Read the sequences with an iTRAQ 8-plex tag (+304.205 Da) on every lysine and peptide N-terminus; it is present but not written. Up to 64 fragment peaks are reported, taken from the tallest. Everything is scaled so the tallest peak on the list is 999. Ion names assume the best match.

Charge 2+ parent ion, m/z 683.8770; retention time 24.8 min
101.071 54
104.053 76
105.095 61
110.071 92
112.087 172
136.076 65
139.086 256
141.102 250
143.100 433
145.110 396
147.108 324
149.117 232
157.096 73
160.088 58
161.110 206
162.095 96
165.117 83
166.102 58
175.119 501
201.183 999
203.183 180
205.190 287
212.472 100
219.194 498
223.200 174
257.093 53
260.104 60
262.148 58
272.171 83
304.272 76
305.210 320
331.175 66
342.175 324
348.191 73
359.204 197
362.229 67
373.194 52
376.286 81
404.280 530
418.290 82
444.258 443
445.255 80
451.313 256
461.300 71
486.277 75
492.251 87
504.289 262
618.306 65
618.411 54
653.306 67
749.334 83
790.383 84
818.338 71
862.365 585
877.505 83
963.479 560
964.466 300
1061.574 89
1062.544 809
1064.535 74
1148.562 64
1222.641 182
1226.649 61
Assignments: {"y1 +R": 175.119, "y2 +S": 262.148, "y3 +P": 359.204, "y5 +QM": 618.306, "y6 +M": 749.334, "y8 +TL": 963.479, "b1 +V": 404.280, "b3 +TL": 618.411, "b5 +MQ": 877.505, "y3-NH3": 342.175, "a1": 376.286, "Imm-Q": 101.071, "Imm-M": 104.053, "Imm-R-NH3": 112.087, "intact tag": 305.210}
Candidate: VTLMQMPSR 99%
Modifications: only the fixed ones | Molecular formula: C51[13C]7H103N16[15N]O16S2 | Precursor mass error: -1.5 ppm | Share of listed intensity explained: 26% | Backbone bonds with an ion: 7 of 8 | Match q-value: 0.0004 | Precursor neutral mass: 1365.739 Da | Order not fixed by the main ion series: T2-L3

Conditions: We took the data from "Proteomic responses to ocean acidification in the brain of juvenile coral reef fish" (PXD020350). The sample was obtained from Acanthochromis polyacanthus. Experimental condition: material: whole brain; time: juvenile, 5 weeks old; extract: protein, tryptic peptides, SCX fractionated; mixed channels: control and elevated CO2 (short-term, long-term, inter-generational) for sensitive and tolerant parental phenotypes. Proteins were cut into peptides with trypsin. MS used: Q Exactive HF.